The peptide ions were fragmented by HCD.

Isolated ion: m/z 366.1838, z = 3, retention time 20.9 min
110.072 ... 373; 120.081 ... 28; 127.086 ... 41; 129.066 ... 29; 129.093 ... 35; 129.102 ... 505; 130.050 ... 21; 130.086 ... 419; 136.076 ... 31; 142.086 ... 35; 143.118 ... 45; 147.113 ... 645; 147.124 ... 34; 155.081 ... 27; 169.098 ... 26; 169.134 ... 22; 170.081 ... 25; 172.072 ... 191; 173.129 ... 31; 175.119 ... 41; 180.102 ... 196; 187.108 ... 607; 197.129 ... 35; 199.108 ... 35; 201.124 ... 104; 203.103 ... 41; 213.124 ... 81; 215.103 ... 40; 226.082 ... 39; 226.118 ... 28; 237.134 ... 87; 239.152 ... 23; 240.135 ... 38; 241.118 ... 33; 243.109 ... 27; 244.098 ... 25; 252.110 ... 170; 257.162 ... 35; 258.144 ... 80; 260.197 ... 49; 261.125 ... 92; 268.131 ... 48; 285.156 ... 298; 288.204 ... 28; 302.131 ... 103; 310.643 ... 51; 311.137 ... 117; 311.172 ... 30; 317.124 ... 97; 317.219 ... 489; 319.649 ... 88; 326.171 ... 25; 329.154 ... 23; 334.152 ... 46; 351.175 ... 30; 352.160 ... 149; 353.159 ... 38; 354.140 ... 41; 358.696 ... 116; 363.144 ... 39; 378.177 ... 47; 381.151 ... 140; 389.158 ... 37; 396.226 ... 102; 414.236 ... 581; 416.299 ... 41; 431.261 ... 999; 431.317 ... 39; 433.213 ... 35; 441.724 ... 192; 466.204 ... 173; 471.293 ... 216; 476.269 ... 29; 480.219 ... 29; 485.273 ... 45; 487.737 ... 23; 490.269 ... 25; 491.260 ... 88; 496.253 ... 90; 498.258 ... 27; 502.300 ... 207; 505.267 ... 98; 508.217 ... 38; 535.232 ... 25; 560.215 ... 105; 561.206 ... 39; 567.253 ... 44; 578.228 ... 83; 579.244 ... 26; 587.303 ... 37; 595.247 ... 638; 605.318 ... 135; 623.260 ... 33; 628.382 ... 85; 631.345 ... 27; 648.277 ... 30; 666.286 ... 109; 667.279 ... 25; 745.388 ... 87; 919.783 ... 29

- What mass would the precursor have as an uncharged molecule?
  The neutral mass is 1095.530 Da, from (m/z − 1.00728) × 3.

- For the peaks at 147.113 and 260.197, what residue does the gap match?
  Peak-to-peak difference 113.084; matches leucine or isoleucine (L/I), residue mass 113.084.

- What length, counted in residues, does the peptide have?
  A total of 10 residues.

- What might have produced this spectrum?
  DVHNEANGIK, probability 99%

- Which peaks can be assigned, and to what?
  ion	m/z
H immonium	110.07
y1-H2O	129.10
y1-NH3	130.09
y1	147.11
int(NG)	172.07
a2	187.11
b2	215.10
int(VH)	237.13
int(ANG)	243.11
int(HN)	252.11
y2	260.20
int(NGI)	285.16
y3	317.22
b3-H2O	334.15
int(VHN)	351.18
b3	352.16
int(HNE-H2O)	363.14
int(HNE)	381.15
y4-NH3	414.24
y4	431.26
y8-NH3 2+	433.21
y8 2+	441.72
b4	466.20
int(VHNE)	480.22
y5-NH3	485.27
y9 2+	491.26
y5	502.30
a5	567.25
b5-NH3	578.23
b5	595.25
y6	631.35
b6-H2O	648.28
b6	666.29
y7	745.39

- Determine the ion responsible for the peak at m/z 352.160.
  The peak at m/z 352.160 belongs to b3, i.e. the first 3 residues (DVH), charge 1+.

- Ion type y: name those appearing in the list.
  y1, y2, y3, y4, y5, y6, y7, y8 and y9.

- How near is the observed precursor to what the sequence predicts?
  That is an error of -1.2 ppm, since the calculated m/z is 366.1842.

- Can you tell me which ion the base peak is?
  Ion y4 is the peak at m/z 431.261: the last 4 residues (NGIK), charge 1+.